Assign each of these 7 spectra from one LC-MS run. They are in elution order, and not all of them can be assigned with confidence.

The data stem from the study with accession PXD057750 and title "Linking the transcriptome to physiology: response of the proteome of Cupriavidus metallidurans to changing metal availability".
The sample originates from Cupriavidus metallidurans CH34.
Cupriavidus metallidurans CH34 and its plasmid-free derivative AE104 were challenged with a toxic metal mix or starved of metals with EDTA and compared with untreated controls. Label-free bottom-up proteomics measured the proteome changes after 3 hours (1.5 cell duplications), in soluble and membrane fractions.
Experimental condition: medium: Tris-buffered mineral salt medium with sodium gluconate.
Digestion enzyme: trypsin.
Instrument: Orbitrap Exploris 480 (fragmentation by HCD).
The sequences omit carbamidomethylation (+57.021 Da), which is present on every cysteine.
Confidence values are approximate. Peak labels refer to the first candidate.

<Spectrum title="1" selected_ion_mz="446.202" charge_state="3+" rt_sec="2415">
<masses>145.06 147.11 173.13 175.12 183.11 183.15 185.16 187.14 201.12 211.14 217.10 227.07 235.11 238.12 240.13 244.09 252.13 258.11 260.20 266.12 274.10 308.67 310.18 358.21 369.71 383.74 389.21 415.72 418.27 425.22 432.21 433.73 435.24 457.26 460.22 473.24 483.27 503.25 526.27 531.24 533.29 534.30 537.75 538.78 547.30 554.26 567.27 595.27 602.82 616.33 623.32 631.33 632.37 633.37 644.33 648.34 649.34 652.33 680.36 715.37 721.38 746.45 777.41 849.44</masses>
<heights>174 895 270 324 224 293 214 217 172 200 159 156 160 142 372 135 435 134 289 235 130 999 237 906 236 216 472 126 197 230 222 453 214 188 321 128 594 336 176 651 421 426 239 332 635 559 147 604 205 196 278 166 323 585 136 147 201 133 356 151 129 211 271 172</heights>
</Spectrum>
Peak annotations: 175.12 y1+; 616.33 y5+; 308.67 y5++; 358.21 y6++; 415.72 y7++; 473.24 y8++; 537.75 y9++; 595.27 y10++
First choice: FDEN(deam)DVRPMGR (confidence 98%)

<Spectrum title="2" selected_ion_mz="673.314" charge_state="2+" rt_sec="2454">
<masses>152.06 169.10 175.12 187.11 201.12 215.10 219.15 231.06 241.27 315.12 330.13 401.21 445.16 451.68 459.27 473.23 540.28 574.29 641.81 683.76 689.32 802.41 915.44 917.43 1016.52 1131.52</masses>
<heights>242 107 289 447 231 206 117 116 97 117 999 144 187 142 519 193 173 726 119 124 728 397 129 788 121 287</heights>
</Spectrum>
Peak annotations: 175.12 y1+; 459.27 y4+; 574.29 y5+; 689.32 y6+; 802.41 y7+; 917.43 y8+; 1131.52 y10+; 215.10 b2+; 330.13 b3+; 187.11 a2+; 231.06 int. DD; 445.16 int. DDVD
First choice: VDDVDIDN(deam)GQVR (confidence 99%)

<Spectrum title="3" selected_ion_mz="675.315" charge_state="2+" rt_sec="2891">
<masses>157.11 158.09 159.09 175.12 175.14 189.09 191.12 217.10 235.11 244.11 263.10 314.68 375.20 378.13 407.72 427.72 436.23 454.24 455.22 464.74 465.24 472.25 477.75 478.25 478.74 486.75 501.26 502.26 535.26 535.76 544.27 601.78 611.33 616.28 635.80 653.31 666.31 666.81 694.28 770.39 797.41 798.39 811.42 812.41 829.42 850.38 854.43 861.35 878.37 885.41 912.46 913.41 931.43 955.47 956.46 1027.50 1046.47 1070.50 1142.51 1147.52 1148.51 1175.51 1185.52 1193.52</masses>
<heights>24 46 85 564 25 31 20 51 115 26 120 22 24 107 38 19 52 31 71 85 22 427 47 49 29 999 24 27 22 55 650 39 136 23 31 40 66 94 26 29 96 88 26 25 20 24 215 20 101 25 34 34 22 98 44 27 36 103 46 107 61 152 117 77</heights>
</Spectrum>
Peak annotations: 175.12 y1+; 375.20 y3+; 472.25 y4+; 314.68 y5++; 407.72 y6++; 436.23 y7++; 486.75 y8++; 544.27 y9++; 601.78 y10++; 263.10 b2+; 378.13 b3+; 878.37 b7+; 1046.47 b9+; 1175.51 b10+; 157.11 y1-H2O+; 158.09 y1-NH3+; 454.24 y4-H2O+; 455.22 y4-NH3+; 611.33 y5-NH3+; 797.41 y6-NH3+; 854.43 y7-NH3+; 427.72 y7-NH3++; 955.47 y8-NH3+; 477.75 y8-H2O++; 1070.50 y9-NH3+; 535.26 y9-H2O++; 1185.52 y10-NH3+; 861.35 b7-NH3+; 235.11 a2+; 850.38 a7+; 1147.52 a10+; 666.31 prec-H2O++; 666.81 prec-NH3++; 244.11 int. GW; 501.26 int. TGWR; 159.09 Imm-W; 478.25 y8-H2O++ isotope
First choice: FDDTGWRPAER (confidence 99%)

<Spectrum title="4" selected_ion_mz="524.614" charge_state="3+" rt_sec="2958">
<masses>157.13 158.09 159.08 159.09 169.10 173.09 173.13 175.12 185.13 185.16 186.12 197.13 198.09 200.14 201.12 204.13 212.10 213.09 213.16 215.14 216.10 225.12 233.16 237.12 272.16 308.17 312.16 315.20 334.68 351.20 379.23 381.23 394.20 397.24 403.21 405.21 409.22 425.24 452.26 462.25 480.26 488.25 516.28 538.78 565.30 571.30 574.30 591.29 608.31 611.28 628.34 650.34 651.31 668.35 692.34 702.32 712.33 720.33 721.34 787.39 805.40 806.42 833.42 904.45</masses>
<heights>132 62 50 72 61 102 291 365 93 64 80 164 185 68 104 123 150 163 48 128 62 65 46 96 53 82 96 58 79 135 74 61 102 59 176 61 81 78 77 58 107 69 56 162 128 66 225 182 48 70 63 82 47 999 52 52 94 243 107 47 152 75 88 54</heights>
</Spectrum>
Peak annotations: 175.12 y1+; 571.30 y5+; 668.35 y6+; 334.68 y6++; 805.40 y7+; 403.21 y7++; 488.25 y9++; 538.78 y10++; 574.30 y11++; 225.12 b2+; 312.16 b3+; 425.24 b4+; 158.09 y1-NH3+; 650.34 y6-H2O+; 651.31 y6-NH3+; 787.39 y7-H2O+; 394.20 y7-H2O++; 565.30 y11-H2O++; 197.13 a2+; 397.24 a4+; 157.13 int. LA-CO; 159.08 int. TG; 173.09 int. AT; 173.13 int. LS-CO; 185.13 int. LA; 201.12 int. LS; 308.17 int. GLH; 409.22 int. TGLH
First choice: (pyro)-ELSLATGLHPSTAHR (confidence 65%)

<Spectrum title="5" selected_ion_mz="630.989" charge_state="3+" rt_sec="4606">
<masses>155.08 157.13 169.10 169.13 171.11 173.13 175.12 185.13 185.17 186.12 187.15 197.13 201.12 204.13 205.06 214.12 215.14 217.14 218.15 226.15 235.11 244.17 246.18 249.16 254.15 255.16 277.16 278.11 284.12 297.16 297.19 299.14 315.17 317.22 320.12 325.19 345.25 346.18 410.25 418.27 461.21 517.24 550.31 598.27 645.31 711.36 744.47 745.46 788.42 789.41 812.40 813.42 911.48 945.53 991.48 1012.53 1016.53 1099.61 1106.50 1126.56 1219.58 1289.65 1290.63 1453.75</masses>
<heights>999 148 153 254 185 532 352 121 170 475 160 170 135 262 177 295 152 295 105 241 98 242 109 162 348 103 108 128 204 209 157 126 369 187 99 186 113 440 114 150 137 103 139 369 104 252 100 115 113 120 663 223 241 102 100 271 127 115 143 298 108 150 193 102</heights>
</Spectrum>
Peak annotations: 175.12 y1+; 346.18 y3+; 461.21 y4+; 598.27 y5+; 711.36 y6+; 812.40 y7+; 911.48 y8+; 1012.53 y9+; 1126.56 y10+; 645.31 y11++; 155.08 b2+; 254.15 b3+; 325.19 b4+; 226.15 a3+; 297.19 a4+; 297.16 int. NTV-H2O; 315.17 int. NTV
First choice: GPVALYYNTVTLHDGNR via the M+1 peak (confidence 99%)

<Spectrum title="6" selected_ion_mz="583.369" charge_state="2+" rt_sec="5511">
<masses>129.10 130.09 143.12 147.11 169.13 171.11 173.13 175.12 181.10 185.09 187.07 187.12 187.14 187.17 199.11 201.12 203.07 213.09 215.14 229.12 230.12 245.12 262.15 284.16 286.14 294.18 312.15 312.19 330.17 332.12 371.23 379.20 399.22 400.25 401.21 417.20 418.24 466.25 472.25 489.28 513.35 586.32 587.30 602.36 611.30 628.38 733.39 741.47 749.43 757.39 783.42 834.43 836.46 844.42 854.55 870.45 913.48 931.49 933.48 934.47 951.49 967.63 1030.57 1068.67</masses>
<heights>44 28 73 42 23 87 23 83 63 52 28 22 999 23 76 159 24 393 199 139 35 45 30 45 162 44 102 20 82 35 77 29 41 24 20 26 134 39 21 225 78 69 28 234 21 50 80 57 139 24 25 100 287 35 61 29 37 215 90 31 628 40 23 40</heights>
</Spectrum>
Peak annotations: 175.12 y1+; 513.35 y4+; 628.38 y5+; 741.47 y6+; 371.23 y6++; 854.55 y7+; 967.63 y8+; 1068.67 y9+; 199.11 b2+; 312.19 b3+; 181.10 b2-H2O+; 294.18 b3-H2O+; 171.11 a2+
First choice: PTLLIDKPLR (confidence 90%)

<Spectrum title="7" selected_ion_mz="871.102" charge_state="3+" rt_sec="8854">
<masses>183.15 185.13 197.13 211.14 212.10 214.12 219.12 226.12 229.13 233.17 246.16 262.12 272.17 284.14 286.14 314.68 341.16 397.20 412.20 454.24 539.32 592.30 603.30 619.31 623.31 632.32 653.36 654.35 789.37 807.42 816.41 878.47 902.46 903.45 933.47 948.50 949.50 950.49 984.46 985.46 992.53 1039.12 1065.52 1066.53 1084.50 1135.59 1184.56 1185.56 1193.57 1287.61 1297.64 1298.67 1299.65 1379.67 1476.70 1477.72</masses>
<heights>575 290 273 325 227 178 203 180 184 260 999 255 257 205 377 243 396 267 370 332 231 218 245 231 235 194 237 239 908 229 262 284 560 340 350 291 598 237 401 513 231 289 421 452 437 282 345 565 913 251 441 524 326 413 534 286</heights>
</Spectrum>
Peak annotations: 603.30 y5+; 789.37 y7+; 902.46 y8+; 1065.52 y9+; 1193.57 y11+; 1379.67 y12+; 1476.70 y13+; 623.31 b6+; 807.42 b8+; 878.47 b9+; 949.50 b10+; 1135.59 b11+; 229.13 y4-NH3++; 950.49 y17-H2O++; 903.45 b17-NH3++; 412.20 int. PWGA
First choice: GN(deam)TIHVAIAAWPWGAYLGEEGLER (confidence 85%)